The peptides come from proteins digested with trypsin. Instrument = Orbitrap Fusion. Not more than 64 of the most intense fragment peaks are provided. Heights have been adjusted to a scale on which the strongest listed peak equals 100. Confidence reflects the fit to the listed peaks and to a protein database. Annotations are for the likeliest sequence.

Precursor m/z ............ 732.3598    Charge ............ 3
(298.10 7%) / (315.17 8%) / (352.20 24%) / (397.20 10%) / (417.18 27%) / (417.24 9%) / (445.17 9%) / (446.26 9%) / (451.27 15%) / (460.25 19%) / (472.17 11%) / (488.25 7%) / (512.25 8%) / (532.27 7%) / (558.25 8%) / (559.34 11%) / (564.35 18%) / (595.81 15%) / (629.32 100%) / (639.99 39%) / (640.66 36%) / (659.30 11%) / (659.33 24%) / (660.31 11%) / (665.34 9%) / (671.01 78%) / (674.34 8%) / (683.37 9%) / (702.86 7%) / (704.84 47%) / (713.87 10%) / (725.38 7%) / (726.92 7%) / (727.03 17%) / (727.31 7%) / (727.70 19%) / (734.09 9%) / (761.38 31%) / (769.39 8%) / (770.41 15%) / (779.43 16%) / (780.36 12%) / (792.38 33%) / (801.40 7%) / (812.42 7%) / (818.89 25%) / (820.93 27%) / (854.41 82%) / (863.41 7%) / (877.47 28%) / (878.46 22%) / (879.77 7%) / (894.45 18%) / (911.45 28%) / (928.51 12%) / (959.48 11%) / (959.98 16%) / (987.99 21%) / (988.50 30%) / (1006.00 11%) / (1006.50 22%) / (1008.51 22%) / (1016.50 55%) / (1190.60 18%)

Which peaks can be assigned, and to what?
ion	m/z
y3	417.24
y4	532.27
y5	629.32
y5 2+	315.17
y6	792.38
y11 2+	704.84
y12 2+	761.38
y13 2+	818.89
y14 2+	854.41
y16 2+	959.48
y16 3+	639.99
y17 2+	987.99
y18 2+	1016.50
b5	488.25
b8-H2O	769.39
a5	460.25
int PKDFEY	780.36
y16 2+ isotope	959.98

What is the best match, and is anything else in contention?
YGGPIADLPKDFEYPDELR
Certainty: 99%